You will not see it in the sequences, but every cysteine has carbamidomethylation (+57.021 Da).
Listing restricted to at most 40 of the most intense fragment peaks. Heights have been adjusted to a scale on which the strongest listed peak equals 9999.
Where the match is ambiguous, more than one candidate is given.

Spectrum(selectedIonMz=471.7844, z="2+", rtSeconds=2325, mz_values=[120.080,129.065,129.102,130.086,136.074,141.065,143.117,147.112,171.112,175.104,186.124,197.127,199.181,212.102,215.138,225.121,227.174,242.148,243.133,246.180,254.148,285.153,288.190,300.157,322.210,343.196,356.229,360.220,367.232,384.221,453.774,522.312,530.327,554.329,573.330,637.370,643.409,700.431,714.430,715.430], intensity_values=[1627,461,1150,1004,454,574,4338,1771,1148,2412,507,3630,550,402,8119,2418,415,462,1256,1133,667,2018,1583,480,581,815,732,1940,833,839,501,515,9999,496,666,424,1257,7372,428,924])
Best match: ELGLGINVK
ID confidence: very strong, 99%
Competing matches: none
Modified residues: none
Molecular formula: C42H75N11O13
Precursor error: -0.4 ppm
Intensity explained: 71%
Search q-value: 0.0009
From protein: Eukaryotic translation initiation factor 3 subunit C (eif-3.C, O02328)
Taxon: Caenorhabditis elegans
Order not fixed by the main ion series: E1-L2, G5-I6
Explained peaks: y1 147.112, y2 246.180, y3 360.220, y5 530.327, y6 643.409, y6^2 322.210, y7 700.431, b2 243.133, b3 300.157, y1-H2O 129.102, y1-NH3 130.086, y3-NH3 343.196, b2-H2O 225.121, a2 215.138, LG-CO internal 143.117, LG internal 171.112, GIN internal 285.153, GINV internal 384.221

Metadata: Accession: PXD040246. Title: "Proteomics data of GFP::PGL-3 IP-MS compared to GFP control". Species of origin: Caenorhabditis elegans. Conditions of this sample: material: embryos; treatment: heat stress (26 °C); extract: GFP-Trap immunoprecipitation. Digestion protease: trypsin. MS instrument: Orbitrap Exploris 480 | fragmentation: HCD.